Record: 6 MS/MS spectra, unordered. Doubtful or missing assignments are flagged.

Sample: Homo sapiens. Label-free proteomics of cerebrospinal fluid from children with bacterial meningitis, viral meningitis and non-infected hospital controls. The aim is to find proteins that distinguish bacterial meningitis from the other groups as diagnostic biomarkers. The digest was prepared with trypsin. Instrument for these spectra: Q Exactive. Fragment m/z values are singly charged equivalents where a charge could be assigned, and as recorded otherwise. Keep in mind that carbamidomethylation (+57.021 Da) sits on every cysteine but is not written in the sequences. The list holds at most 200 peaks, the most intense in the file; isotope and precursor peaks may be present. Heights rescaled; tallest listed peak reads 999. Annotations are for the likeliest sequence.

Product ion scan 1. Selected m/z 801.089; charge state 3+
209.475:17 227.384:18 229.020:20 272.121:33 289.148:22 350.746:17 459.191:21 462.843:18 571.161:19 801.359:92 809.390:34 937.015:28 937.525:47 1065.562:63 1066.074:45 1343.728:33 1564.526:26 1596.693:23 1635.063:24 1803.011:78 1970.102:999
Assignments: 809.39 (y7), 937.02 (y17^2), 1970.10 (y18), 1065.56 (y19^2), 272.12 (b3), 459.19 (y4-NH3), 937.53 (y17^2+i)
Candidate: AAECPAGFVRPPLIIFSVD(-18.01)GFR (0.30); alternatively AAECPAGFVRPPLIIFS(-18.01)VDGFR (0.05)
The site of the modification is ambiguous.
Measured neutral mass: 2400.245 Da

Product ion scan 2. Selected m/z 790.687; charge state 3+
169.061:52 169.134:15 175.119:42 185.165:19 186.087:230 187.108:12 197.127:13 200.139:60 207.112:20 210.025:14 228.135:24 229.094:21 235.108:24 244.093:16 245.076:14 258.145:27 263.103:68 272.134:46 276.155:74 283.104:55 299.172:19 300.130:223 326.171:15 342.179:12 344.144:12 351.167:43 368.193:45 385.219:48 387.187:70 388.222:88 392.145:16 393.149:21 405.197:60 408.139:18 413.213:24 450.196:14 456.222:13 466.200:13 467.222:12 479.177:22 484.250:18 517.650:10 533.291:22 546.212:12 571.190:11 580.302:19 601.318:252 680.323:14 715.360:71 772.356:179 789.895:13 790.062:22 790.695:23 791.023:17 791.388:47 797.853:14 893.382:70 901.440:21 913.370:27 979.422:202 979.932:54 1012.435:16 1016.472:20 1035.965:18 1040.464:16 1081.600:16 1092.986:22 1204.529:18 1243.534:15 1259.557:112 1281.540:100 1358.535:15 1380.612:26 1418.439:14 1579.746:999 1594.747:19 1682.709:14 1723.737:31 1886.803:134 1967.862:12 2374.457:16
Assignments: 276.16 (y2), 405.20 (y3), 601.32 (y5), 715.36 (y6), 901.44 (y7), 1016.47 (y8), 1259.56 (y11), 797.85 (y14^2), 1723.74 (y15), 1886.80 (y16), 979.42 (y17^2), 1035.97 (y18^2), 1092.99 (y19^2), 186.09 (b2), 300.13 (b3), 413.21 (b4), 484.25 (b5), 913.37 (b8), 1012.44 (b9), 258.15 (y2-H2O), 387.19 (y3-H2O), 169.06 (b2-NH3), 283.10 (b3-NH3), 467.22 (b5-NH3), 272.13 (a3), 385.22 (a4), 169.13 (internal PV-CO), 197.13 (internal PV), 200.14 (internal NI-CO), 207.11 (internal AY-CO), 228.14 (internal NI), 229.09 (internal NN), 235.11 (internal AY), 244.09 (internal GGE), 245.08 (internal ED), 299.17 (internal NIA), 326.17 (internal PVE), 342.18 (internal NNI), 979.93 (y17^2+i)
Candidate: ANNIAYEDVVGGEDWNPVEEK, carrying a sodium ion in place of a proton (+21.982 Da) at an undetermined site (0.90)
Protein match: Secretogranin-2 (SCG2, P13521)
Protein positions: 236-256
Measured neutral mass: 2369.039 Da

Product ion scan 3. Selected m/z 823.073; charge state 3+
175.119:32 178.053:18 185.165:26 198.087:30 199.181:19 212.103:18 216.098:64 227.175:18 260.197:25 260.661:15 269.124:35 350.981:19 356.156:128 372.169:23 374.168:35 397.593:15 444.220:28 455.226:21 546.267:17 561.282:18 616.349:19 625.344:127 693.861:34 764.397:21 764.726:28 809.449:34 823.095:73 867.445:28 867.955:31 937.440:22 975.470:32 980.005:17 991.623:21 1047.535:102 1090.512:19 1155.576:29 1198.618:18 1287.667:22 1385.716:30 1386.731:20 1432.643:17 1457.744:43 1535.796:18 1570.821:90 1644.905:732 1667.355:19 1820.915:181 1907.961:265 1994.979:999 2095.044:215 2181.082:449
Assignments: -
Candidate: no reliable match
Measured neutral mass: 2466.197 Da

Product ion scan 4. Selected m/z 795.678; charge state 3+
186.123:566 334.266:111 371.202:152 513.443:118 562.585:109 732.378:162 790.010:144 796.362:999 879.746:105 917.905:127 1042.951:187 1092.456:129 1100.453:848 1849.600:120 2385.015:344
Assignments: 371.20 (y3), 917.91 (y16^2), 1042.95 (y18^2), 1100.45 (y19^2), 186.12 (b2), 790.01 (precursor-NH3^3), 2385.02 (precursor)
Candidate: GKDSYETSQLDDQSAETHSHK + a sodium ion in place of a proton (+21.982 Da) (site open) (0.40)
Measured neutral mass: 2384.012 Da

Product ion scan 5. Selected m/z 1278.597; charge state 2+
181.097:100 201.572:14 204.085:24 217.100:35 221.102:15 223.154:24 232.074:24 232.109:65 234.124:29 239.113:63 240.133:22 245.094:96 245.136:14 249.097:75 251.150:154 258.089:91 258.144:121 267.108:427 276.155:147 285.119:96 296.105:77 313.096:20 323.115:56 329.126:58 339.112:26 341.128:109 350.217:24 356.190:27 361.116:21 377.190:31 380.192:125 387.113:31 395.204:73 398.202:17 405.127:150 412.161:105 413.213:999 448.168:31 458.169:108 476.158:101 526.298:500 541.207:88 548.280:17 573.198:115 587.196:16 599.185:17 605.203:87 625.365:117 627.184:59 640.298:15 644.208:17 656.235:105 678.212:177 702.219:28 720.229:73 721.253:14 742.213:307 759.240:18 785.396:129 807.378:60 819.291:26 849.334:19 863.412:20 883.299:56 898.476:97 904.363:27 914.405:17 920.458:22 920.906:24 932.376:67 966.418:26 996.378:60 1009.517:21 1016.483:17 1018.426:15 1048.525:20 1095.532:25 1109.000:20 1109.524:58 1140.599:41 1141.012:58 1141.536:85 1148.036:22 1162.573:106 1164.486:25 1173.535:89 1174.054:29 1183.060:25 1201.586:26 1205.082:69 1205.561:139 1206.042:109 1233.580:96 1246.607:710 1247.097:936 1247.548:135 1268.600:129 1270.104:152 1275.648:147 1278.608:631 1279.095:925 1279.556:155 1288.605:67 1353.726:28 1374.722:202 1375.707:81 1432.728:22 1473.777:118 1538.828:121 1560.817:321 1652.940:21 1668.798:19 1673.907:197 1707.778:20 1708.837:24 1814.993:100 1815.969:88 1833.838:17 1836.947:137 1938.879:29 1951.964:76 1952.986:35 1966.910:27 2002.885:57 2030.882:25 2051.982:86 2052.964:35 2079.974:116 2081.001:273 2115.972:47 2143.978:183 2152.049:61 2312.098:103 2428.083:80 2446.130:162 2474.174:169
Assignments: -
Candidate: no confident match
Measured neutral mass: 2555.179 Da

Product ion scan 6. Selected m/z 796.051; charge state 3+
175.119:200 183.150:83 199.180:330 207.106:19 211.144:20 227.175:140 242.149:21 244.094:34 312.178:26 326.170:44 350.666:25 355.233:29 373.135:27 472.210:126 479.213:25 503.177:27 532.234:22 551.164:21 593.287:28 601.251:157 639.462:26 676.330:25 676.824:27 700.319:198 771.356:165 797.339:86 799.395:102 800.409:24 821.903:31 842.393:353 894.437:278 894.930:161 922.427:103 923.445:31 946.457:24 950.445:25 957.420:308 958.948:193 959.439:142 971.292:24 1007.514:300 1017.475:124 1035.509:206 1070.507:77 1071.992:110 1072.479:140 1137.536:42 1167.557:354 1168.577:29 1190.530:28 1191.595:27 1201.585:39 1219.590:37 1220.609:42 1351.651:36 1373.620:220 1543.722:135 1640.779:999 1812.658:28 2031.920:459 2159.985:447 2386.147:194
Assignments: -
Candidate: none found
Measured neutral mass: 2385.131 Da